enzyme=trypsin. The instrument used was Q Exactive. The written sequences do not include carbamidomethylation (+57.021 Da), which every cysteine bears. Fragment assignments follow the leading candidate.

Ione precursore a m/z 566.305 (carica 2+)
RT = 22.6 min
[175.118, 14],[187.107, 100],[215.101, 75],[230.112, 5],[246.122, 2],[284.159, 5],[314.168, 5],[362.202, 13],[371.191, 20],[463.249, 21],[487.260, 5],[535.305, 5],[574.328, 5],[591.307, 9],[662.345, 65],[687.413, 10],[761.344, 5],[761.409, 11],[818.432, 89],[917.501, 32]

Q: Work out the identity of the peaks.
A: a2 = 187.107; b2 = 215.101; int. QT = 230.112; b3 = 314.168; y4 = 362.202; b4 = 371.191; y5 = 463.249; y6 = 591.307; y7 = 662.345; y8 = 761.409; y9 = 818.432; y10 = 917.501

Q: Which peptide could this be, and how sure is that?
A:
* DVVGVAQTGTGK 99%

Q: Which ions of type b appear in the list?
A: b2, b3 and b4.